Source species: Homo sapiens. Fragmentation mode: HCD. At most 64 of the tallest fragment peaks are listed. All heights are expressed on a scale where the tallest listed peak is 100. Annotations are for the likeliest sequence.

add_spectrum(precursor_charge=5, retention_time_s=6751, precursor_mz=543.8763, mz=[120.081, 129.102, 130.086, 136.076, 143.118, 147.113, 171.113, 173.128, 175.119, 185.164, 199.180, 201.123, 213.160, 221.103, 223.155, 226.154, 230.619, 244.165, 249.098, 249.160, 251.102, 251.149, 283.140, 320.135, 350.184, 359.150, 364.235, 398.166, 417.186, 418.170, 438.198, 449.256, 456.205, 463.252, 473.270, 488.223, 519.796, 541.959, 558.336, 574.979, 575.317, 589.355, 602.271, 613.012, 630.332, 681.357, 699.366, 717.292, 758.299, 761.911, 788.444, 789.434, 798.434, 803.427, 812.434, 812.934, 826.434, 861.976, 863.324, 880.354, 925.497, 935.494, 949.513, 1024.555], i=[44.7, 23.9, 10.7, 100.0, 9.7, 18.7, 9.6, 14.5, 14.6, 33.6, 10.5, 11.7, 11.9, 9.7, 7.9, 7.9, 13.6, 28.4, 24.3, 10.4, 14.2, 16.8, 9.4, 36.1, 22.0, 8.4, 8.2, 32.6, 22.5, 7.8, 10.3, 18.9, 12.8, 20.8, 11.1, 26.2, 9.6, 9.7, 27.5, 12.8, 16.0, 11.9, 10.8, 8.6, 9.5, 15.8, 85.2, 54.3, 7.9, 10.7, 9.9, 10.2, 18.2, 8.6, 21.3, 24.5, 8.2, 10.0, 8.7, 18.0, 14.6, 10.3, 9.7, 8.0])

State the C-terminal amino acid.
Lysine (K)

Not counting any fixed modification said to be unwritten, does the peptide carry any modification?
Yes, cyclisation to pyroglutamate on the N-terminus.

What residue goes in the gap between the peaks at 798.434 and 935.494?
Delta = 137.060; match: histidine (H) (residue mass 137.059).

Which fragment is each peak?
| m/z | ion |
|---|---|
| 147.113 | y1 +K |
| 244.165 | y2 +P |
| 473.270 | y5 +GAT |
| 699.366 | y7 +PE |
| 350.184 | y7(2+) |
| 798.434 | y8 +V |
| 935.494 | y9 +H |
| 761.911 | y14(2+) |
| 812.434 | y15(2+) +T |
| 541.959 | y15(3+) |
| 861.976 | y16(2+) +V |
| 574.979 | y16(3+) |
| 249.098 | b2 +(pyro)-QH |
| 320.135 | b3 +A |
| 417.186 | b4 +P |
| 488.223 | b5 +A |
| 602.271 | b6 +N |
| 717.292 | b7 +D |
| 359.150 | b7(2+) |
| 880.354 | b8 +Y |
| 129.102 | y1-H2O |
| 130.086 | y1-NH3 |
| 226.154 | y2-H2O |
| 681.357 | y7-H2O |
| 803.427 | y15-H2O(2+) |
| 863.324 | b8-NH3 |
| 221.103 | a2 |
| 173.128 | internal VT-CO |
| 185.164 | internal LV-CO |
| 201.123 | internal VT |
| 213.160 | internal LV |
| 223.155 | internal HI-CO |
| 251.149 | internal HI |
| 283.140 | internal PAN |
| 364.235 | internal IHL |
| 398.166 | internal PAND |
| 456.205 | internal PEGAT |
| 136.076 | immonium Y |
| 575.317 | y16(3+) M+1 |
| 812.934 | y15(2+) M+1 |

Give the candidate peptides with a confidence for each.
(pyro)-QHAPANDYLVTSHIHLHVPEGATPK [99%]

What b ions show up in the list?
b2, b3, b4, b5, b6, b7 and b8.